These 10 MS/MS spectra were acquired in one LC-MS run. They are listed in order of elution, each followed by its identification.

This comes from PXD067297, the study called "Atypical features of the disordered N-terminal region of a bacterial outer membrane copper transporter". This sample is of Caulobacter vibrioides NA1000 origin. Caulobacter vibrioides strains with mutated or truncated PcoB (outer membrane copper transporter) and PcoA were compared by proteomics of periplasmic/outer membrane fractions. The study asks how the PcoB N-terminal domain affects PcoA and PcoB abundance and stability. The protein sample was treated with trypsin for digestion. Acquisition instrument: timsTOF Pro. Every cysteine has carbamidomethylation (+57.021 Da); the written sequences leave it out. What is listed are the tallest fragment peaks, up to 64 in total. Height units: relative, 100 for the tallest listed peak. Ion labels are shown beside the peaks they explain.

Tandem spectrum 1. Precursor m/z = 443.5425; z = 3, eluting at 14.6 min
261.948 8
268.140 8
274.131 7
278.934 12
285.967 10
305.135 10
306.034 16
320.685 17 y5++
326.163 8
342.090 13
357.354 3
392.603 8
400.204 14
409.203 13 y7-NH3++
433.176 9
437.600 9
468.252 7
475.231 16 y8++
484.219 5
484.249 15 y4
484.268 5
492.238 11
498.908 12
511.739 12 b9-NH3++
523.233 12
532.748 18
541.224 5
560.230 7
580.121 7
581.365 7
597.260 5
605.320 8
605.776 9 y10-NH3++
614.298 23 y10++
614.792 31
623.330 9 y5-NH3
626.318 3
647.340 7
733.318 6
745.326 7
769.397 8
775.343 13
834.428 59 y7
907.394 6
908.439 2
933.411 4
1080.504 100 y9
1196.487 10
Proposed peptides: {"TFMDGHRPPDR": "99%"}

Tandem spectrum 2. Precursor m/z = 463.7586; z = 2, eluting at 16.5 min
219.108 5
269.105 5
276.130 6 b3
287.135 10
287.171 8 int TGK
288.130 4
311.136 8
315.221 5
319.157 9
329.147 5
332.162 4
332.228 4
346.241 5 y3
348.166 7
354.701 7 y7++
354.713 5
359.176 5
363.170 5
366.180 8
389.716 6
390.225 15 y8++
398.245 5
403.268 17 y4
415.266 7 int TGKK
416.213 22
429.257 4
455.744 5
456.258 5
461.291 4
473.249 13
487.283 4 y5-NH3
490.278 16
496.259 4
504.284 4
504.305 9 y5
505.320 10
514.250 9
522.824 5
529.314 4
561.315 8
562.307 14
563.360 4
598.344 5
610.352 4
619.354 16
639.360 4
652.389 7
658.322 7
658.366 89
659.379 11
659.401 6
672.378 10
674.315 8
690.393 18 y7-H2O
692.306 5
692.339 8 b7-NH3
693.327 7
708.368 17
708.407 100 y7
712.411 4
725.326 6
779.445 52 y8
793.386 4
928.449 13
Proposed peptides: {"FAGFTGKKA": "99%"}

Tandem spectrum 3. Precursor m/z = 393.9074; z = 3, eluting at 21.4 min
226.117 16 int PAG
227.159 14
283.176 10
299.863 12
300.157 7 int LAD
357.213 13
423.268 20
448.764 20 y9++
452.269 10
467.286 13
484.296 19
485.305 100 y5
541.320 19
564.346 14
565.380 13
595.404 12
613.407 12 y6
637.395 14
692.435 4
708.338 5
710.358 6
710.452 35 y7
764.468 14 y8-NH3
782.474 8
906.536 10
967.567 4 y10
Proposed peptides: {"VLADAPKPAGLK": "90%"}

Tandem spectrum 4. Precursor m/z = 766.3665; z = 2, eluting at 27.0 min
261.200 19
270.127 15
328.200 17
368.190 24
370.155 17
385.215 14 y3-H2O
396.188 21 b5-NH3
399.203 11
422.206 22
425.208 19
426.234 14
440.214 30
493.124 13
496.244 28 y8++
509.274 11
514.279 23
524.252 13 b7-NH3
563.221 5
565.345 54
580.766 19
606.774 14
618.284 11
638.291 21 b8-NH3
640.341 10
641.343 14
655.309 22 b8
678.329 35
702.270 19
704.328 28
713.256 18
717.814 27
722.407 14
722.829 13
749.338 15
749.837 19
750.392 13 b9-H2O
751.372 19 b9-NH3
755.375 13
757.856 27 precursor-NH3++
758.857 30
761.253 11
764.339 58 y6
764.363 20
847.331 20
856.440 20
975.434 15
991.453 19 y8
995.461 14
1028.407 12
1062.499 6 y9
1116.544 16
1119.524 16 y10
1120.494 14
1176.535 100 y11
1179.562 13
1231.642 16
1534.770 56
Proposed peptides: {"GANLGGANLSNCDLR": "90%"}

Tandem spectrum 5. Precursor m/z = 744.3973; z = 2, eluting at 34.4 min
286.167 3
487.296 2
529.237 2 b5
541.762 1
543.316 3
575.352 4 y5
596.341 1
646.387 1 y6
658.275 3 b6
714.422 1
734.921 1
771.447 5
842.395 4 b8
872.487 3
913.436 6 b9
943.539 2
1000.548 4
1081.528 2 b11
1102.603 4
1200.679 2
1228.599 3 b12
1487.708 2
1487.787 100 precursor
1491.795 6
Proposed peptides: {"ARGEDEIAAPAFLK": "90%"}
Probable second peptide in the scan: TALVTGATGGIGGAIAR (2+), giving y5 487.30, b6 543.32, y8 714.42, y9 771.45, y10 872.49, y12 1000.55

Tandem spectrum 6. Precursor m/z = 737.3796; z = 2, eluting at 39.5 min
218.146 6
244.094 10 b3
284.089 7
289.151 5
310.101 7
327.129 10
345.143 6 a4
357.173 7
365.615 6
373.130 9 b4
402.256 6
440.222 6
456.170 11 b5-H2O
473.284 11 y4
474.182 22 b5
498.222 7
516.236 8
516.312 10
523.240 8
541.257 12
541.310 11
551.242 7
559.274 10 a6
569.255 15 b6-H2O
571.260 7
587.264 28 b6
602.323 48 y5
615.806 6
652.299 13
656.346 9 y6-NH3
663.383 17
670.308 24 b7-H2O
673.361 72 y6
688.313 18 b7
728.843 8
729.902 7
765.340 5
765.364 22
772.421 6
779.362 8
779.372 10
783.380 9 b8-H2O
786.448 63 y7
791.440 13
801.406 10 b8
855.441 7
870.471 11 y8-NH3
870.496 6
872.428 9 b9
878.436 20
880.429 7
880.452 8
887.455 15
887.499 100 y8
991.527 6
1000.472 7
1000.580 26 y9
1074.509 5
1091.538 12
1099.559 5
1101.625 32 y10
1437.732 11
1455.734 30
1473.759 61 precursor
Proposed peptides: {"AGDETLTLAEALNR": "99%"}
Probable second peptide in the scan: LGEHNIDVLEGNEQFINAAK (3+), giving y5 516.31, y6 663.38, b7 779.36, y7 791.44, b8 878.44

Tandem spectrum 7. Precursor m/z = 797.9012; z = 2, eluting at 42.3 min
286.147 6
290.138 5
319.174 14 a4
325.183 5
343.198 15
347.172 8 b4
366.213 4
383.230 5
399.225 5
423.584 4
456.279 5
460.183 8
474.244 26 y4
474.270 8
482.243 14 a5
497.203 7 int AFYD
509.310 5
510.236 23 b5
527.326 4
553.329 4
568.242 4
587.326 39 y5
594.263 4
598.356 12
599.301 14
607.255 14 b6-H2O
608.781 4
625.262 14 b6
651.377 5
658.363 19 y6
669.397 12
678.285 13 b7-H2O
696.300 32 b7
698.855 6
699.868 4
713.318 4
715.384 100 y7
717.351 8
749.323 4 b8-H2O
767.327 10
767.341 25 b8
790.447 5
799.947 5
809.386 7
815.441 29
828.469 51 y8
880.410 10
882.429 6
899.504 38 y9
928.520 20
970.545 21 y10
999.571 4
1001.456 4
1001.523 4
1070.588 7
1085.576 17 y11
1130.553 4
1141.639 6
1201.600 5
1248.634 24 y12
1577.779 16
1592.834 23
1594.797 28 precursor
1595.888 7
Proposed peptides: {"AGAFYDAALGALGNQR": "99%"}

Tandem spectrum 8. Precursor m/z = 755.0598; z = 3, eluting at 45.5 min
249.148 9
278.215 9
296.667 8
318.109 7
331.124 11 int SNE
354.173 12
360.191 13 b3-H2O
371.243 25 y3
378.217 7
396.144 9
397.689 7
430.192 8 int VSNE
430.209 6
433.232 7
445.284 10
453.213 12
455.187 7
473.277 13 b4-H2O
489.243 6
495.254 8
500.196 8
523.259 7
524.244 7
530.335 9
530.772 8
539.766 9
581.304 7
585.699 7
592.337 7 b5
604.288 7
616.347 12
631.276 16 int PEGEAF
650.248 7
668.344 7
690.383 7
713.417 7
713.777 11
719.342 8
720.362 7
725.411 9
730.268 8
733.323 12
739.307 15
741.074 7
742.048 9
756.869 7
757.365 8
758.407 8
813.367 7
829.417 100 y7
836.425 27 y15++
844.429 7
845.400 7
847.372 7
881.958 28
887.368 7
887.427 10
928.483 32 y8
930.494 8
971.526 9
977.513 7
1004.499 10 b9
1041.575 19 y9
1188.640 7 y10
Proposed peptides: {"LYTITPEGEAFLVSNEQPVR": "90%"}

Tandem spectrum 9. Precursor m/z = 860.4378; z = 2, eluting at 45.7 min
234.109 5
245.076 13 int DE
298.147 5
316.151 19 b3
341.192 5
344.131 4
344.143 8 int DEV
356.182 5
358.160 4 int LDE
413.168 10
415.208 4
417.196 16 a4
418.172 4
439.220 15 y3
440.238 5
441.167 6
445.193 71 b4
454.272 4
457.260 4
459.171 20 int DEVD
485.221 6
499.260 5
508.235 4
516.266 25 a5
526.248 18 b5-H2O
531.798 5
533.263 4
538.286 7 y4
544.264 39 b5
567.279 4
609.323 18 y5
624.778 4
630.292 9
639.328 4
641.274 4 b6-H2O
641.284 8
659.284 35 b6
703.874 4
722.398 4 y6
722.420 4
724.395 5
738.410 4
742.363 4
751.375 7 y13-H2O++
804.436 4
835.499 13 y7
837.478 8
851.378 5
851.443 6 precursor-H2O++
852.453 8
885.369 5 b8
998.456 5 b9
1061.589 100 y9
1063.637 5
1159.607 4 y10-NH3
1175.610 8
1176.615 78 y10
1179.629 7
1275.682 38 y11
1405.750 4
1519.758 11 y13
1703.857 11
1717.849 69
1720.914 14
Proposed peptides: {"SLDEVDPELLAVYEK": "99%"}

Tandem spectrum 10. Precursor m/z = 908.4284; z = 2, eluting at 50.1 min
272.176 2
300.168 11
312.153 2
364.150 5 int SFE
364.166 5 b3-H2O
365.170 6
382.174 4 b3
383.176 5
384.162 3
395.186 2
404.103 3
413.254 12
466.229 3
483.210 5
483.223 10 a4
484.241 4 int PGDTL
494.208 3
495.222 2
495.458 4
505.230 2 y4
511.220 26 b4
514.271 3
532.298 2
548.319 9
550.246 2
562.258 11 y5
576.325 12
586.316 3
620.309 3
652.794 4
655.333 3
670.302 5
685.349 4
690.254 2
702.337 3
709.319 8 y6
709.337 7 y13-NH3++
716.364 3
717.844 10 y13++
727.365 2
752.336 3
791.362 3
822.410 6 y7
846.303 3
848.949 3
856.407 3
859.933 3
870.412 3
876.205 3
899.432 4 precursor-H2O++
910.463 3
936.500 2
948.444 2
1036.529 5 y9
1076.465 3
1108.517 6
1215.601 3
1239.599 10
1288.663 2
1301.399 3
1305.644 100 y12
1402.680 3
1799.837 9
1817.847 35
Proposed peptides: {"FSFEPGDTLLFGNESR": "90%"}